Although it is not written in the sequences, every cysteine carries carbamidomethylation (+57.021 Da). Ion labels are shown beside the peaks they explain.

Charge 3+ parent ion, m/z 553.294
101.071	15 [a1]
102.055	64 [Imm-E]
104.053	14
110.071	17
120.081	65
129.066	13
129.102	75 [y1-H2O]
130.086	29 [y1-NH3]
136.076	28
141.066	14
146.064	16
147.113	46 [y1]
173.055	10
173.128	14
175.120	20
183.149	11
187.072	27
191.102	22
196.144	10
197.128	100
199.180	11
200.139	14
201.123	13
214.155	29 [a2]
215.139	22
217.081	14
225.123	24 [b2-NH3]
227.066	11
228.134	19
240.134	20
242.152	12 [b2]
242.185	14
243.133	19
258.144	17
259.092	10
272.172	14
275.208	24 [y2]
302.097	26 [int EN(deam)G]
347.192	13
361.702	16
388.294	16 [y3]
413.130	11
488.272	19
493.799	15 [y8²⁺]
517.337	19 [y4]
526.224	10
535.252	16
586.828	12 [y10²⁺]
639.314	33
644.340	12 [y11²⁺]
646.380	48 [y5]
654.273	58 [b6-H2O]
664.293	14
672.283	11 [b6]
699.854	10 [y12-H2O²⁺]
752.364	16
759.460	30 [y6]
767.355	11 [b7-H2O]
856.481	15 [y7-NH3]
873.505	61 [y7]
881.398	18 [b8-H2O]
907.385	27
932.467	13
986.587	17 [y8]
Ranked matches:
1) QLEN(deam)GEINIEELKK (0.98)
Formula: C71H120N18O27
Bonds covered: 11 of 13
Organism: Homo sapiens
Observed mass: 1656.860 Da
Residues the ladder does not order: Q1-L2, G5-E6

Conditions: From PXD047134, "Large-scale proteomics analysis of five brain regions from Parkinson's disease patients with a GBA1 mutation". The sample analysed here came from Homo sapiens. The sample: material: brain tissue; clinical group: idiopathic Parkinson's disease. The digestion used trypsin. Mass spectrometer Q Exactive HF, fragmentation HCD.